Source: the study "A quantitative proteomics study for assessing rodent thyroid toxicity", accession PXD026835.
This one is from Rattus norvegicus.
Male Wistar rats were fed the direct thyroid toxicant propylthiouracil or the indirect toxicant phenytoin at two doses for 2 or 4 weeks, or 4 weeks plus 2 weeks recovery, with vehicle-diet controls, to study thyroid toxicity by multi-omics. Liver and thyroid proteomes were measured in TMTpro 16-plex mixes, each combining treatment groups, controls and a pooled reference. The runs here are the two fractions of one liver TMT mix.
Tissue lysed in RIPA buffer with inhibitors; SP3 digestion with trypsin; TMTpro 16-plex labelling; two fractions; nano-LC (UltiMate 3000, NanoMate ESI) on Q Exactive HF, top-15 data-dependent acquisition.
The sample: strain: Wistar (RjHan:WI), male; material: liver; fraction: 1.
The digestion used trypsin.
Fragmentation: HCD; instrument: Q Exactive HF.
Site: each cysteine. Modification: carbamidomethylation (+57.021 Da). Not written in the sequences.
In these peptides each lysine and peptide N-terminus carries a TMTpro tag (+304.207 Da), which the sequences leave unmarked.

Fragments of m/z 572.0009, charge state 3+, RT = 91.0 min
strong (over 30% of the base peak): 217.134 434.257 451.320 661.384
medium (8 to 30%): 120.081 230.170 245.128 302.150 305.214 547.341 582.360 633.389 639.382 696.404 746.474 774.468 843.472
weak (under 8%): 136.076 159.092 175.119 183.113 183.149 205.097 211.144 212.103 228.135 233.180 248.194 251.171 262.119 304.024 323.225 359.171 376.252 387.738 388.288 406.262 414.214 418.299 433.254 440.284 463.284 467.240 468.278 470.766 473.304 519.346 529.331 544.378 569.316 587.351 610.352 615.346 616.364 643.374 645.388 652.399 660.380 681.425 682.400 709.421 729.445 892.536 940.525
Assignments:
b3 661.384
b1 434.257
PF-CO internal 217.134
y1 451.320
b2 547.341
y4 696.404
b4 774.468
imm F 120.081
a3 633.389
a4 746.474
whole tag 305.214
y3 639.382
y2 582.360
PFG internal 302.150
y5 843.472
PF internal 245.128
a1 406.262
a2 519.346
LP-CO internal 183.149
PFGG internal 359.171
FGG internal 262.119
LP internal 211.144
y6 940.525
LN internal 228.135
FG internal 205.097
b2-H2O 529.331
b3-H2O 643.374
y6^2+ 470.766
Putative peptide: ELNLPFGGMK
Est. probability: 99%
Mods: only the fixed ones
Precursor error: +1.6 ppm
Bond coverage: 9 of 9
Protein match: 2-aminomuconic semialdehyde dehydrogenase (Aldh8a1, D3ZXY4)
Protein positions: 452-461
Taxon: Rattus norvegicus
Measured neutral mass: 1712.981 Da